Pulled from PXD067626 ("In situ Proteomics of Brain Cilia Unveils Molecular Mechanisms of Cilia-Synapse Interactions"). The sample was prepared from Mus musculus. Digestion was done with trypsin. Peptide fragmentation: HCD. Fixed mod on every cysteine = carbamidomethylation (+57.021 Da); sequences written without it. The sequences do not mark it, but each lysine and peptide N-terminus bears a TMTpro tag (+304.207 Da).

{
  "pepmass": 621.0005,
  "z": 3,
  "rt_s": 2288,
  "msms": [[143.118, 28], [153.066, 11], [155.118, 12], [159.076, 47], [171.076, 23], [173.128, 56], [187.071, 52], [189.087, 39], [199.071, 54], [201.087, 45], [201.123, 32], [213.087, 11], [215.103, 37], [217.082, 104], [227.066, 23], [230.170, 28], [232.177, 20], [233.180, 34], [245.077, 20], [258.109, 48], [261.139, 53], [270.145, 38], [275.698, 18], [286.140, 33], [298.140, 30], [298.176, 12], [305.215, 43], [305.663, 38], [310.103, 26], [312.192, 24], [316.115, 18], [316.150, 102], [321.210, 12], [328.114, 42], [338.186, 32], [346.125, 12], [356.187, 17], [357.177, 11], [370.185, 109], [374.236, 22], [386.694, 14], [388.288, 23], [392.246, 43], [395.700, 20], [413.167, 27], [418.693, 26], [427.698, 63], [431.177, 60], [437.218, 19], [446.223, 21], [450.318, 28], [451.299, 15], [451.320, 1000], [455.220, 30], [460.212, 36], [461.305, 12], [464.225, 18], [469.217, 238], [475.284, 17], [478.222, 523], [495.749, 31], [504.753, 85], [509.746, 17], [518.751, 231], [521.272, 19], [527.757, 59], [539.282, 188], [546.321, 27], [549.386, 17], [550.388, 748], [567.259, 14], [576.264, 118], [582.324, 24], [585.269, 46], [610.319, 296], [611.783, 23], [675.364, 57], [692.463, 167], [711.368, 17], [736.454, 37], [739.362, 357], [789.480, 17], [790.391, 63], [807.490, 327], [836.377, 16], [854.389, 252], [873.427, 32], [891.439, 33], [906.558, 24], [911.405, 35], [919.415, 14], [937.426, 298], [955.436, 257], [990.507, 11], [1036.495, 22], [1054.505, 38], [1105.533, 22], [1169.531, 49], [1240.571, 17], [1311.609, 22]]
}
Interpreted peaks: {"y1 +K": 451.320, "y2 +V": 550.388, "y2++": 275.698, "y4 +AA": 692.463, "y5 +D": 807.490, "y6 +V": 906.558, "b1 +S": 392.246, "b2 +M[Oxidation]": 539.282, "b3 +A": 610.319, "b4 +E": 739.362, "b5 +D": 854.389, "b6 +T": 955.436, "b7 +V": 1054.505, "b8 +D": 1169.531, "b9 +A": 1240.571, "b10 +A": 1311.609, "y5-H2O": 789.480, "b2-CH4SO": 475.284, "b2-H2O": 521.272, "b3-CH4SO": 546.321, "b4-CH4SO": 675.364, "b5-CH4SO": 790.391, "b5-H2O": 836.377, "b6-CH4SO": 891.439, "b6-H2O": 937.426, "b7-CH4SO": 990.507, "b7-H2O": 1036.495, "b8-CH4SO": 1105.533, "a3": 582.324, "a4": 711.368, "internal DA-CO": 159.076, "internal TV-CO": 173.128, "internal DA": 187.071, "internal DT-CO": 189.087, "internal DT-H2O": 199.071, "internal AE": 201.087, "internal TV": 201.123, "internal VD": 215.103, "internal DT": 217.082, "internal ED-H2O": 227.066, "internal ED": 245.077, "internal DAA": 258.109, "internal VDA": 286.140, "internal DTV-H2O": 298.140, "internal AED": 316.115, "internal DTV": 316.150, "internal EDT-H2O": 328.114, "internal EDT": 346.125, "internal VDAA": 357.177, "internal DTVD": 431.177, "tag ion": 305.215}
Likeliest peptide: SM[Oxidation]AEDTVDAAVK - near certain
PTMs: oxidation on M2
Monoisotopic mass: 1859.9796 Da
Matched intensity: 69%
Bond coverage: 11 of 11
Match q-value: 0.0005
Neutral mass: 1859.980 Da
Residues whose order the peaks leave open: none